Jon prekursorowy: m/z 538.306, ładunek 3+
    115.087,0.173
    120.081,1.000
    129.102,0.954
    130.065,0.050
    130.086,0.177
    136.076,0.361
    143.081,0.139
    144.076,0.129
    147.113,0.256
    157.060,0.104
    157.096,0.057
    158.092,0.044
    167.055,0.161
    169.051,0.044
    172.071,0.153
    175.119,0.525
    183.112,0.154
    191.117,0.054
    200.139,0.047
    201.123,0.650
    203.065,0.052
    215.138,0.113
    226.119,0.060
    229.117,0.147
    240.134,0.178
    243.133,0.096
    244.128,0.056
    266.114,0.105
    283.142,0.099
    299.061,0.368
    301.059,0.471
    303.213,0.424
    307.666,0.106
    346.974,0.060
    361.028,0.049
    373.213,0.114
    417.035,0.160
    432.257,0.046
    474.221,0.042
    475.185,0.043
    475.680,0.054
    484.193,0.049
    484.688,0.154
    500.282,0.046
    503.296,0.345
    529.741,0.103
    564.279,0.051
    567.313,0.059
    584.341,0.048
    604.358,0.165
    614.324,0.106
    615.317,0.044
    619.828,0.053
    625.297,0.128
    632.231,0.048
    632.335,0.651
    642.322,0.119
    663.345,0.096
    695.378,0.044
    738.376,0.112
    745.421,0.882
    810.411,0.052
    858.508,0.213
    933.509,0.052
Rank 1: [Carbamyl]-QKVENLLLEAEKR (0.99)
PTMs: carbamylation on the N-terminus
Intensity explained: 37%
Backbone bonds with an ion: 9 of 12
Source protein: Rho-associated protein kinase 2 (ROCK2, O75116)
Protein positions: 748-760
Stretches of unproven order: K2-N5
Marked peaks: y6 745.421, y5 632.335, y1 175.119, y2 303.213, y4 503.296, y7 858.508, b1 172.071, a1 144.076, b5-NH3 625.297, b5 642.322, y6++ 373.213, b6-NH3 738.376, y5-H2O++ 307.666, y5-H2O 614.324, b2-NH3 283.142, b3-H2O++ 191.117, y3 432.257, y5-NH3 615.317, y1-NH3 158.092

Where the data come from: Derived from Homo sapiens. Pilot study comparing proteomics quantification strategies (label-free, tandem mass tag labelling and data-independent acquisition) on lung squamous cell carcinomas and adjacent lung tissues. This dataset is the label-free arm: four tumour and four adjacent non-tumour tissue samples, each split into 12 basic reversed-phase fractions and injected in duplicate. Sample conditions: material: lung tissue; clinical group: lung squamous cell carcinoma tumor; method: label-free LC-MS/MS, Q Exactive, basic reversed-phase fractionation; fraction: bRPLC fraction 11. The sample was digested using trypsin. Acquired with HCD fragmentation.